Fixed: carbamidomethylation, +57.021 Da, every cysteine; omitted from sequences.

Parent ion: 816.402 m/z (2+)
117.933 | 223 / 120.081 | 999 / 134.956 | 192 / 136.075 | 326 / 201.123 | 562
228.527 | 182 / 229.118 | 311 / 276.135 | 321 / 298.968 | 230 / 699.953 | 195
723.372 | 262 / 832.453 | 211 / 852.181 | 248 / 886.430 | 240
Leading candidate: DIFQEIYDK[+42.0106]QYK
Chance of being right: 80%
Also possible: DIFQEIYDKQYK[+42.0106] (10%)
Too few site-determining ions to place the modification firmly.
Protein: Isocitrate dehydrogenase [NADP] cytoplasmic (IDH1, O75874)
Residues: 225-236
Species: Homo sapiens
Measured neutral mass: 1630.789 Da
Assigned peaks, assuming the first:
- immonium F, 120.081
- a(2)+, 201.123
- immonium Y, 136.075
- internal FQ, 276.135
- b(2)+, 229.118
- y(5)+, 723.372
- y(6)+, 886.430

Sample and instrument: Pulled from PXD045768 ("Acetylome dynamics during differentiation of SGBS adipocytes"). Species sampled: Homo sapiens. The sample: strain: SGBS; material: differentiating adipocytes (cells); treatment: adipogenic differentiation; extract: acetyl-lysine immunoaffinity enriched peptides. Peptides were generated by digestion with trypsin. The measurements were made on Q Exactive HF.